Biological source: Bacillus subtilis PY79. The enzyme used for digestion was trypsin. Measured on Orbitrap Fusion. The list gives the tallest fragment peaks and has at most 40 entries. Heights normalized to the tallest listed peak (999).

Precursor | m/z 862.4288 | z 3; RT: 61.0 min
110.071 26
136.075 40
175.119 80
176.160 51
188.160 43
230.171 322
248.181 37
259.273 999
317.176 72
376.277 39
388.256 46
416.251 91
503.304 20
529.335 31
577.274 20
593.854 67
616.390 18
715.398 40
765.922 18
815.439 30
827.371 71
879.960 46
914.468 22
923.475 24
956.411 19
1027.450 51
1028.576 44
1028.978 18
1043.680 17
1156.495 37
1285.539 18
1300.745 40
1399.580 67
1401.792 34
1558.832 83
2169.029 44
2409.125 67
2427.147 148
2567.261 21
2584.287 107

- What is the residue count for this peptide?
  17 residues.

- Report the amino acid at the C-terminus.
  That is arginine (R).

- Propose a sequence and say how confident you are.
  1. [+229.1629]-WLGK[+229.1629]QDNEEAESYWSER - confident, 99%

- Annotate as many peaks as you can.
  136.08: Imm-Y | 175.12: y1 | 230.17: cleaved tag | 388.26: a1 | 416.25: b1 | 529.34: b2 | 577.27: y4 | 593.85: b6^2 | 715.40: b8^2 | 815.44: b10^2 | 827.37: y6 | 879.96: b11^2 | 914.47: b12-18^2 | 923.48: b12^2 | 956.41: y7 | 1027.45: y8 | 1028.98: y15^2 | 1156.50: y9 | 1285.54: y10 | 1300.75: b7 | 1399.58: y11 | 1558.83: b9

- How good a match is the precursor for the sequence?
  The theoretical m/z is 862.4273, which gives an error of +1.8 ppm.

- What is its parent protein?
  Surfactin synthase subunit 2 (srfAB, Q04747), residues 186 to 202.

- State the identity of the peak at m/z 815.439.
  m/z 815.439, ion b10^2, the first 10 residues (WLGKQDNEEA), charge 2+.